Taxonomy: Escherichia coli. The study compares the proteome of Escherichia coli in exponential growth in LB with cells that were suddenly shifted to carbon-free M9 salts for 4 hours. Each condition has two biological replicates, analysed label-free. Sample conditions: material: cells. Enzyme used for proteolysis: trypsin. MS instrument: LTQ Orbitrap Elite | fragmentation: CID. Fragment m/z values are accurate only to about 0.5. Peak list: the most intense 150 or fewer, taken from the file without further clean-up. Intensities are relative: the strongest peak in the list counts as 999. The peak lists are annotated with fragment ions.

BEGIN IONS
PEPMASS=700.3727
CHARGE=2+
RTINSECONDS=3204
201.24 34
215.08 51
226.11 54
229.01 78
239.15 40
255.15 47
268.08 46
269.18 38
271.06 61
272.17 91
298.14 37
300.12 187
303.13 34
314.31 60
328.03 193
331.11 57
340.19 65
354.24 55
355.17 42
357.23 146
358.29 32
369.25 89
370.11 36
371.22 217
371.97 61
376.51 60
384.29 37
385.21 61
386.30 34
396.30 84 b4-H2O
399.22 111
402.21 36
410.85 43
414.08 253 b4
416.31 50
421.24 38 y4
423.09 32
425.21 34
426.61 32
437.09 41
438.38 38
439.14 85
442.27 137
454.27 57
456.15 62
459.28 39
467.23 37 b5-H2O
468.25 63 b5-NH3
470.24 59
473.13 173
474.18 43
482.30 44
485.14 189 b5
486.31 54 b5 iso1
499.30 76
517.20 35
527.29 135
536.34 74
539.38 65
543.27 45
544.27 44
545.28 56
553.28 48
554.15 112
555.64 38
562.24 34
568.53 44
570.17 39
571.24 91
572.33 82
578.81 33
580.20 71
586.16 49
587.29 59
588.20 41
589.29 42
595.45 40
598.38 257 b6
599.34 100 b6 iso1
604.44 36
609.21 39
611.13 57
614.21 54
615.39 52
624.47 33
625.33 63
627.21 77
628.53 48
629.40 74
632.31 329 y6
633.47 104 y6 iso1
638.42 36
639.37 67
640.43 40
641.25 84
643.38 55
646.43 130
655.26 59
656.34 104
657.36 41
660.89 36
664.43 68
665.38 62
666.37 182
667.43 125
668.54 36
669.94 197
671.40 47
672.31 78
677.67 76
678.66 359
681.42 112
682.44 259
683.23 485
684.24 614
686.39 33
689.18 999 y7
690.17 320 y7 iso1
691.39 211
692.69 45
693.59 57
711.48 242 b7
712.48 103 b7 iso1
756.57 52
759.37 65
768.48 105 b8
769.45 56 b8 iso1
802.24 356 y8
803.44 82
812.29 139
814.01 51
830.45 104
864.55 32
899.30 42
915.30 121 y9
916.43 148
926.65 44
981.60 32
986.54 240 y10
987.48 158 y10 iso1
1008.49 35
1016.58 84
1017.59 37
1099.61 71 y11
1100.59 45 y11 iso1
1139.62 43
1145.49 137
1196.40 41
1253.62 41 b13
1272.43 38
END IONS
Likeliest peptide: GDKIALIGPNGC(+57.02)GK
Assignment confidence: 0.99
Runners-up: nothing close
Formula: C59H102N18O19S; Calculated mass: 1398.7289 Da; Matched intensity: 30%; Bond coverage: 8 of 13; From protein: ATP-binding protein Uup (uup, P43672); Position in protein: 345-358; Protein's organism: Escherichia coli; Order not shown by the fragments: G1-K3, P9-N10, G11-G13